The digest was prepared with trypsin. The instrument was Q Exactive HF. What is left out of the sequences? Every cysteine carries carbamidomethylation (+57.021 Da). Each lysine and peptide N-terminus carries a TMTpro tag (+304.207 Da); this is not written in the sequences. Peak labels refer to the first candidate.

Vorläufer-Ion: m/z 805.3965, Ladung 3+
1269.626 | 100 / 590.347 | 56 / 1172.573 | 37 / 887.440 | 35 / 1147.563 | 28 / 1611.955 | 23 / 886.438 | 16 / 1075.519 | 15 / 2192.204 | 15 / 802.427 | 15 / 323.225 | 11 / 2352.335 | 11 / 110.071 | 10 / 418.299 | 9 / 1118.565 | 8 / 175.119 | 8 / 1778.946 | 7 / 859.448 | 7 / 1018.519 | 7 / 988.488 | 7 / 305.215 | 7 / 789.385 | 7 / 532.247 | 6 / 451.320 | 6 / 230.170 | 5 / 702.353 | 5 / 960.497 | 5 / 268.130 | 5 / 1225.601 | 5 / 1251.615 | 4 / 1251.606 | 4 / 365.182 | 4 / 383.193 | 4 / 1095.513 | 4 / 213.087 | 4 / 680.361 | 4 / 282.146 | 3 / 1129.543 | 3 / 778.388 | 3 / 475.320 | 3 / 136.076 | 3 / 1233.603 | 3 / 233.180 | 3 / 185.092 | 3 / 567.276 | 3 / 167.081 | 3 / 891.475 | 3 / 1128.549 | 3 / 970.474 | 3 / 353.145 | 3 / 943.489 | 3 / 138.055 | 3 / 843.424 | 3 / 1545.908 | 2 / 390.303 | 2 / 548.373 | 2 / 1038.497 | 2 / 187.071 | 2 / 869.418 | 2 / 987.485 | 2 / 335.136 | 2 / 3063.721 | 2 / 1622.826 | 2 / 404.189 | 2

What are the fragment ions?
y1 = 175.119 | y4 = 404.189 | y6 = 532.247 | y8 = 702.353 | y9 = 789.385 | y10 = 886.438 | y11 = 987.485 | b1 = 418.299 | b2 = 475.320 | b3 = 590.347 | b5 = 802.427 | b6 = 859.448 | b7 = 960.497 | y10-NH3 = 869.418 | y14-NH3 = 1251.606 | b9-H2O = 1128.549 | b10-H2O = 1225.601 | a1 = 390.303 | int PPS = 282.146 | int PPST = 383.193 | int PPSTPS = 567.276 | tag ion = 305.215 | b9-H2O M+1 = 1129.543

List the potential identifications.
LGDPDGTGEPPSTPSGLGAGGDR [0.99]

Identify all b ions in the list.
b1, b2, b3, b5, b6 and b7.

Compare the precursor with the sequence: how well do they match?
The computed m/z is 805.3967; the error is therefore -0.2 ppm.